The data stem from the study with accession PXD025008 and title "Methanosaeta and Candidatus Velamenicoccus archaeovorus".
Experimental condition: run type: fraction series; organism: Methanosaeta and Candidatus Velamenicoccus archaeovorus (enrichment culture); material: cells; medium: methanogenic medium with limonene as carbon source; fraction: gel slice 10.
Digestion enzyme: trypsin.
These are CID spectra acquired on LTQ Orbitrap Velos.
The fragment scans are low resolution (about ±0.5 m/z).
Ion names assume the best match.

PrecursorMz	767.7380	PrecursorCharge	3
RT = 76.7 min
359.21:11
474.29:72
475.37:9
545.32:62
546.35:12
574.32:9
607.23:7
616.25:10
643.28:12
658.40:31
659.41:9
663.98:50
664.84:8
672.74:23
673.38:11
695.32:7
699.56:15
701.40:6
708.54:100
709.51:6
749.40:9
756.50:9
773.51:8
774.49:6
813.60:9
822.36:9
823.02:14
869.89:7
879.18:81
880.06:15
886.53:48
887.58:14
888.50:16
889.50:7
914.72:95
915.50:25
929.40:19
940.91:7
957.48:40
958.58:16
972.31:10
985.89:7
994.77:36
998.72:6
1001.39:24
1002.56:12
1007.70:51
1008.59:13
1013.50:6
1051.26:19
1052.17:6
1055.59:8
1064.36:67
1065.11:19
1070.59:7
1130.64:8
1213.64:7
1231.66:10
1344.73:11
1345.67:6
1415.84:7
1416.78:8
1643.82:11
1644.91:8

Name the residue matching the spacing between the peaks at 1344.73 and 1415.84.
Gap of 71.11 observed, consistent with residue mass 71.04 for alanine (A).

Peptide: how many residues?
Number of residues: 21.

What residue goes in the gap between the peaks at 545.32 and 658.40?
Taking the difference yields 113.08, in agreement with leucine or isoleucine (L/I), residue mass 113.08.

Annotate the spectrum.
y3 at 359.21, y4 at 474.29, y5 at 545.32, y6 at 658.40, y7 at 773.51, y8 at 886.53, y9 at 957.48, y10 at 1070.59, y17 2+ at 929.40, y18 2+ at 994.77, y19 2+ at 1051.26, b5 at 574.32, b8 at 888.50, b9 at 1001.39, b10 at 1130.64, b11 at 1231.66, b11 2+ at 616.25, b12 at 1344.73, b12 2+ at 672.74, b13 at 1415.84, b13 2+ at 708.54, b15 at 1643.82, b15 2+ at 822.36, b16 2+ at 879.18, b17 2+ at 914.72, b18 2+ at 972.31, b19 2+ at 1007.70, b20 2+ at 1064.36, b11-H2O at 1213.64, b11-H2O 2+ at 607.23, b12-H2O 2+ at 663.98, b13-H2O 2+ at 699.56, b15-H2O 2+ at 813.60, b16-H2O 2+ at 869.89, b19-H2O 2+ at 998.72, y4 isotope at 475.37, y6 isotope at 659.41, y8 isotope at 887.58, b8 isotope at 889.50, y9 isotope at 958.58, b9 isotope at 1002.56, b12 isotope at 1345.67, b15 isotope at 1644.91

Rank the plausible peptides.
SLIMEDAQIETLALDIADALR
Certainty: secure, 99%